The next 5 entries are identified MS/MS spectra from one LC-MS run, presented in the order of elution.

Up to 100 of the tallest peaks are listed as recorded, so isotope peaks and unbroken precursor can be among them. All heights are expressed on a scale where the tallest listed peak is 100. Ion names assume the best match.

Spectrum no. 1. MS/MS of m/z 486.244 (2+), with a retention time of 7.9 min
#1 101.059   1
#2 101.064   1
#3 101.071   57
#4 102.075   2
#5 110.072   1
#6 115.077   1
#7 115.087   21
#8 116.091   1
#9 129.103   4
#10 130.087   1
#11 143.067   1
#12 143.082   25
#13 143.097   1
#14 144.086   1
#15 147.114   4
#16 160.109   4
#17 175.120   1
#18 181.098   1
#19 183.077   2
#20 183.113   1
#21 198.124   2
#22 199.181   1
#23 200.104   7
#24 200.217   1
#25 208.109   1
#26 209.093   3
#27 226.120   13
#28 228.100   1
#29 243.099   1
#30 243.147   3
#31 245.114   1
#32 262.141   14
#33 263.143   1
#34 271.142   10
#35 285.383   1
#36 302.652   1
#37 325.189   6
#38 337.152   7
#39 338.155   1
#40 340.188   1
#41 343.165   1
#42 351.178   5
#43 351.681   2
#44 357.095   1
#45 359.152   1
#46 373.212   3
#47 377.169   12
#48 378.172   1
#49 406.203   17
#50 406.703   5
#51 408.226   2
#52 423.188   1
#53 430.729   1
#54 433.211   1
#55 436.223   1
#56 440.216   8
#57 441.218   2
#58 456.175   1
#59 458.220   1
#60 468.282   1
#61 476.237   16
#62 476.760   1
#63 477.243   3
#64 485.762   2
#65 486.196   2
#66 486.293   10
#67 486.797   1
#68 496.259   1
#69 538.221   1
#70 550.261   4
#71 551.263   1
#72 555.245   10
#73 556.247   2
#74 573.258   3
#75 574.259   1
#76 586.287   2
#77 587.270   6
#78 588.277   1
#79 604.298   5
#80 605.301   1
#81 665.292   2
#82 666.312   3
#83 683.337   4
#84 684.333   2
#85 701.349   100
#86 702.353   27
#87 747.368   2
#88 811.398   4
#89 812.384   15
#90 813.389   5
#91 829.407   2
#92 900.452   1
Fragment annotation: 147.114 y1 | 262.141 y2 | 377.169 y3 | 476.237 y4 | 604.298 y5 | 302.652 y5++ | 701.349 y6 | 351.178 y6++ | 829.407 y7 | 900.452 y8 | 143.082 b2 | 271.142 b3 | 496.259 b5 | 129.103 y1-H2O | 130.087 y1-NH3 | 245.114 y2-NH3 | 586.287 y5-H2O | 587.270 y5-NH3 | 683.337 y6-H2O | 811.398 y7-H2O | 812.384 y7-NH3 | 406.203 y7-H2O++ | 115.087 a2 | 243.147 a3 | 198.124 int. QP-CO | 200.104 int. AQ | 226.120 int. QP | 325.189 int. PQV | 343.165 int. QVD | 440.216 int. PQVD | 555.245 int. PQVDD | 101.071 Imm-Q | 102.075 Imm-Q 13C | 116.091 a2 13C | 144.086 b2 13C | 263.143 y2 13C | 351.681 y6++ 13C | 378.172 y3 13C | 406.703 y7-H2O++ 13C | 441.218 int. PQVD 13C | 477.243 y4 13C | 556.247 int. PQVDD 13C | 588.277 y5-NH3 13C | 605.301 y5 13C | 684.333 y6-H2O 13C | 702.353 y6 13C | 813.389 y7-NH3 13C
Top hit: AAQPQVDDK
Match probability: 0.99
Monoisotopic mass: 970.4720 Da | Bonds covered: 8 of 8 | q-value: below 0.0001 | Residues the ladder does not order: none

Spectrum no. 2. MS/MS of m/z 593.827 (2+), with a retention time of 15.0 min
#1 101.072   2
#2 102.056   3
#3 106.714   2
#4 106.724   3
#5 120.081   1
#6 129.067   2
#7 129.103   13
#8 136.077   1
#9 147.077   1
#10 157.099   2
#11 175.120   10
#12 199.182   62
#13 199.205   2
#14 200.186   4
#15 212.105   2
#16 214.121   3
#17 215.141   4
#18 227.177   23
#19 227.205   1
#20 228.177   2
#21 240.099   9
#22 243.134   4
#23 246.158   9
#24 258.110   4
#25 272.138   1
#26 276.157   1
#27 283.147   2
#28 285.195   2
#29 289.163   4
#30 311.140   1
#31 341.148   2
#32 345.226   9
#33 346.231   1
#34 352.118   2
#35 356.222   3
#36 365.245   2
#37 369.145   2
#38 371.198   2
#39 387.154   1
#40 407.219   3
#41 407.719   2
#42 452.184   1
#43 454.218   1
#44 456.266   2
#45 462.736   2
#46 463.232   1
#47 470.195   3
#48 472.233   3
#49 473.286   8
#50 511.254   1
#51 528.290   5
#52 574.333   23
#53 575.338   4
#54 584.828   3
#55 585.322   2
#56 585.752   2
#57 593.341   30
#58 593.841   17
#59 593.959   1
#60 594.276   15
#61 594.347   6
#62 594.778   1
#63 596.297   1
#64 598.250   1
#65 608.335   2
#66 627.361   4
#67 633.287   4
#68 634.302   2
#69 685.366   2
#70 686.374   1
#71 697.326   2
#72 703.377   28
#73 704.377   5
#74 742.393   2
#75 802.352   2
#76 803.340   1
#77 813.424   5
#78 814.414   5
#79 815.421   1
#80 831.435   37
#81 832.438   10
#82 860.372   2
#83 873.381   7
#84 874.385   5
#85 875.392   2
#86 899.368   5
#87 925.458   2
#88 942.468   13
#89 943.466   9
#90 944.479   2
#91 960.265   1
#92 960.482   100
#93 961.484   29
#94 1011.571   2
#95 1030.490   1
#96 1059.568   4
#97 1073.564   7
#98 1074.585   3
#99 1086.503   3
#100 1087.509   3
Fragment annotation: 175.120 y1 | 246.158 y2 | 345.226 y3 | 473.286 y4 | 574.333 y5 | 703.377 y6 | 831.435 y7 | 960.482 y8 | 1073.564 y9 | 227.177 b2 | 356.222 b3 | 685.366 y6-H2O | 813.424 y7-H2O | 814.414 y7-NH3 | 407.219 y7-H2O++ | 942.468 y8-H2O | 472.233 y8-NH3++ | 596.297 b5-NH3 | 199.182 a2 | 584.828 precursor-H2O++ | 215.141 int. IE-CO | 240.099 int. EQ-H2O | 243.134 int. IE | 258.110 int. EQ | 369.145 int. EQE-H2O | 387.154 int. EQE | 101.072 Imm-Q | 102.056 Imm-E | 200.186 a2 13C | 346.231 y3 13C | 407.719 y7-H2O++ 13C | 575.338 y5 13C | 686.374 y6-H2O 13C | 704.377 y6 13C | 815.421 y7-NH3 13C | 832.438 y7 13C | 943.466 y8-H2O 13C | 961.484 y8 13C
Top hit: LIEQETQVAR
Match probability: 0.99
Monoisotopic mass: 1185.6354 Da | Bonds covered: 9 of 9 | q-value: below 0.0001 | Residues the ladder does not order: none
Probably co-isolated: KVFADVPAGQR (2+, m/z 594.33): 528.290 y5 | 627.361 y6 | 742.393 y7 | 1059.568 y10

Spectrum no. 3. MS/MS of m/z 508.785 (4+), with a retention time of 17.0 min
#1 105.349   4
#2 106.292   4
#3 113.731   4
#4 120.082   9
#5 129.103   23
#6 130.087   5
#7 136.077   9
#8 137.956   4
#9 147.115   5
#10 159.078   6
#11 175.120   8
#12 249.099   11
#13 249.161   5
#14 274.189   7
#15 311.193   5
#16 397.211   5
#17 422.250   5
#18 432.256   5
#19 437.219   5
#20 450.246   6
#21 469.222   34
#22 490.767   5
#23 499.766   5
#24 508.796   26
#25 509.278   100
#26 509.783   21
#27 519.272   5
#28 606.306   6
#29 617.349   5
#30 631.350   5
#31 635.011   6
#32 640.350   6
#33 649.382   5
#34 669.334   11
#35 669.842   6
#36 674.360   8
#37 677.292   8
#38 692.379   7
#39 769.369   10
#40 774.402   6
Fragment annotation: 175.120 y1 | 274.189 y2 | 432.256 y4 | 674.360 y6 | 692.379 y12++ | 640.350 y17+++ | 437.219 b4 | 631.350 b11++
Top hit: IADHLVSQQRLPQNGTVR
Match probability: 0.90
Monoisotopic mass: 2031.0974 Da | Bonds covered: 8 of 17 | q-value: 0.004 | Residues the ladder does not order: A2-H4, L5-V6, S7-L11, Q13-N14, G15-T16

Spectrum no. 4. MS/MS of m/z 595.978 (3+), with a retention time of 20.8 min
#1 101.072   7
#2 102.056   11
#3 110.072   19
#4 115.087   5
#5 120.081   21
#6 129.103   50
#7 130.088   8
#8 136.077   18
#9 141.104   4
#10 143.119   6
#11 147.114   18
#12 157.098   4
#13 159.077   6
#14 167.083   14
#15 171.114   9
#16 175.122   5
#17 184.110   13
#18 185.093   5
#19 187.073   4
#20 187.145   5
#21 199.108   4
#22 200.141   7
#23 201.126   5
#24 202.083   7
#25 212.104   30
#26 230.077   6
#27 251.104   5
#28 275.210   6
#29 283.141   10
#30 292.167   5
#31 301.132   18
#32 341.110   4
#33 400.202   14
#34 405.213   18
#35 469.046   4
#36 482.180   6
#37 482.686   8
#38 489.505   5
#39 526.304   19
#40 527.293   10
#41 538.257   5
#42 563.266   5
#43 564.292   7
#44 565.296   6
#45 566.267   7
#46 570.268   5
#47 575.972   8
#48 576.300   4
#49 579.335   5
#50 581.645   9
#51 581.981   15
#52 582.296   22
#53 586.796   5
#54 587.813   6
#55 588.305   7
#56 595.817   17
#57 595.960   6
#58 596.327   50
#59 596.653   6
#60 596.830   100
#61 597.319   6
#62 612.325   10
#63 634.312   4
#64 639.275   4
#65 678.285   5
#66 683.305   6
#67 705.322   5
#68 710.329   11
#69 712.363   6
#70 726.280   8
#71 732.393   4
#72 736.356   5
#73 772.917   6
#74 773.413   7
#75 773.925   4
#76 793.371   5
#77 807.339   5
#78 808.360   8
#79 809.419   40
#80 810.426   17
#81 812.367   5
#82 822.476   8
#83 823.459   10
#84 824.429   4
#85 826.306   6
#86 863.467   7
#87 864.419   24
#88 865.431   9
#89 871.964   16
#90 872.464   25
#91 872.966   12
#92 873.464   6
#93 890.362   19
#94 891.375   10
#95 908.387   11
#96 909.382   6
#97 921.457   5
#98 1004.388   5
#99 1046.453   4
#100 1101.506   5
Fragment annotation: 147.114 y1 | 526.304 y5 | 712.363 y7 | 809.419 y8 | 405.213 y8++ | 582.296 b6 | 736.356 b8 | 864.419 b9 | 129.103 y1-H2O | 130.088 y1-NH3 | 141.104 a2 | 101.072 Imm-Q | 810.426 y8 13C | 865.431 b9 13C
Top hit: APIGDQPGQIPADPNAPK
Match probability: 0.90
Monoisotopic mass: 1784.9057 Da | Bonds covered: 7 of 17 | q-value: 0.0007 | Residues the ladder does not order: A1-Q6, P7-G8, A12-D13, P14-P17
Probably co-isolated: YHVYDETIPNPTDENVHKGVEVYKK (5+, m/z 595.70): 275.210 y2 | 301.132 b2 | 400.202 b3 | 563.266 b4 | 807.339 b6 | 822.476 y7 | 908.387 b7

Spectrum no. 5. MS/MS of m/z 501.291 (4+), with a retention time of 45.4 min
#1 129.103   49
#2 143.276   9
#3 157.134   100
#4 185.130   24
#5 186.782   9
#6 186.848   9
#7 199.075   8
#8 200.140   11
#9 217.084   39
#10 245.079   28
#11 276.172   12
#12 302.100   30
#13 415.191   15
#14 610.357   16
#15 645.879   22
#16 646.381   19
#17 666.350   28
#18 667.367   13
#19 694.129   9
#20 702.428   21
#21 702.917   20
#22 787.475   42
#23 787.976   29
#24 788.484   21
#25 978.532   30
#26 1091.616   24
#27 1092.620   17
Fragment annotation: 666.350 y5 | 978.532 y9 | 1091.616 y10 | 610.357 y11++ | 645.879 y12++ | 702.428 y13++ | 787.475 y15++ | 185.130 b2 | 129.103 y1-H2O | 157.134 a2 | 200.140 int. AK | 217.084 int. DE-CO | 245.079 int. DE | 276.172 int. FK | 302.100 int. DEG | 646.381 y12++ 13C | 787.976 y15++ 13C | 788.484 y15++ 13C2 | 1092.620 y10 13C
Top hit: ALDEGLIAKLGAAIDEFKK
Match probability: 0.90
Monoisotopic mass: 2001.1146 Da | Bonds covered: 8 of 18 | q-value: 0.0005 | Residues the ladder does not order: A1-L2, D3-E4, G5-L6, G11-I14, D15-K19

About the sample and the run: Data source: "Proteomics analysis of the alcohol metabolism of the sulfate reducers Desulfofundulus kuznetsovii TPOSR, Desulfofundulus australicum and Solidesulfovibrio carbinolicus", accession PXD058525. Label-free proteomics of sulfate-reducing bacteria grown on different alcohols as electron donors, with lactate as a non-alcohol control, to identify the alcohol dehydrogenases and aldehyde oxidoreductases used. Desulfofundulus kuznetsovii TPOSR was grown on methanol, ethanol, propanediols, butanol, pentanol and heptanol, with and without cobalt and vitamin B12. Desulfofundulus australicum and Solidesulfovibrio carbinolicus were grown on methanol, ethanol and lactate, in biological triplicates. The sample: material: cells; genotype: wild type; treatment: electron donor: methanol; dose: 20 mM; medium: sulfate basal medium with cobalt and vitamin B12; time: mid-exponential phase. Proteolytic enzyme: trypsin. Note that the data were acquired on Orbitrap Exploris 480 with HCD fragmentation.